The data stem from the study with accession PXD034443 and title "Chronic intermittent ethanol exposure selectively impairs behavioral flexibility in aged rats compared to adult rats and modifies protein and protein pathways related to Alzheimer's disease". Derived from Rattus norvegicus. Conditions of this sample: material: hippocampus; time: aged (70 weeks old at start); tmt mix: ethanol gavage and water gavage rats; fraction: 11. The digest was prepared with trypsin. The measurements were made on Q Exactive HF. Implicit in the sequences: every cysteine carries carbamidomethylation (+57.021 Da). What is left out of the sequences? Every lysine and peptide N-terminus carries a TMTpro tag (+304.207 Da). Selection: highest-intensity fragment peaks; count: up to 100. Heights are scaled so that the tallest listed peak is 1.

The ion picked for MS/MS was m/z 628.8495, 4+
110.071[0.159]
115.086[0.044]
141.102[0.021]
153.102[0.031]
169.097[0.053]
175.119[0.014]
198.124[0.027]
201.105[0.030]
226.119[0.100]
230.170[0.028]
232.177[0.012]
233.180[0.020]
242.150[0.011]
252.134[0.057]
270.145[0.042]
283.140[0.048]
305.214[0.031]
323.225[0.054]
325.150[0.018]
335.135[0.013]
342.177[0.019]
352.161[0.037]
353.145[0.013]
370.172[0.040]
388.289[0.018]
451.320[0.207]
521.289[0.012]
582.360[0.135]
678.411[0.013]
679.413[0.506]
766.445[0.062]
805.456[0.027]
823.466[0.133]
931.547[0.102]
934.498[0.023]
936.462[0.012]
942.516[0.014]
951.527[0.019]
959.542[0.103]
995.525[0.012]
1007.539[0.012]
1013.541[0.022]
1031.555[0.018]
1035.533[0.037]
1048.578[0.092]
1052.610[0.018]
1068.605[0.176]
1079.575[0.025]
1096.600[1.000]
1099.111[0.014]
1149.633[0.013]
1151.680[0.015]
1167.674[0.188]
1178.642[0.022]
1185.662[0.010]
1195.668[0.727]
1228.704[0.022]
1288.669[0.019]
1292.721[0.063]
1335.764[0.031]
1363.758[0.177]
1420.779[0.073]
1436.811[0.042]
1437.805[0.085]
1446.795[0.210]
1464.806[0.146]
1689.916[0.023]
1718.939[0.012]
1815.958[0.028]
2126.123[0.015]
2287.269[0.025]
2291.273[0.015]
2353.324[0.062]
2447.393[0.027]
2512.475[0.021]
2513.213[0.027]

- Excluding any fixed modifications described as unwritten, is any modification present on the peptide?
  No modification to report.

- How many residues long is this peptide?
  19 amino acid residues.

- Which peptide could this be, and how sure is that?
  RGPGMGVHVPATPQGSPMK (99%)

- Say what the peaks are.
  110.07 -> H immonium, 141.10 -> int PA-CO, 169.10 -> int PA, 198.12 -> int PQ-CO, 226.12 -> int PQ, 252.13 -> int PAT-H2O, 270.15 -> int PAT, 283.14 -> int PQG, 305.21 -> whole tag, 370.17 -> int PQGS, 451.32 -> y1, 521.29 -> b13^3+, 582.36 -> y2, 679.41 -> y3, 766.45 -> y4, 805.46 -> y5-H2O, 823.47 -> y5, 931.55 -> a7, 934.50 -> y6-NH3, 942.52 -> b7-NH3, 951.53 -> y6, 959.54 -> b7, 1048.58 -> y7, 1068.61 -> a8, 1079.58 -> b8-NH3, 1096.60 -> b8, 1149.63 -> y8, 1167.67 -> a9, 1178.64 -> b9-NH3, 1195.67 -> b9, 1292.72 -> b10, 1335.76 -> a11, 1363.76 -> b11, 1436.81 -> a12, 1446.80 -> b12-H2O, 1464.81 -> b12, 1689.92 -> b14, 1815.96 -> b16-H2O

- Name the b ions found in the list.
  b7, b8, b9, b10, b11, b12, b13 and b14.

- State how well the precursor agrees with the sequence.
  The theoretical value, m/z 628.8498, yields a relative error of -0.4 ppm.

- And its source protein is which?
  Tubulin-specific chaperone cofactor E-like protein (Tbcel, Q5PQJ7), residues 26 to 44.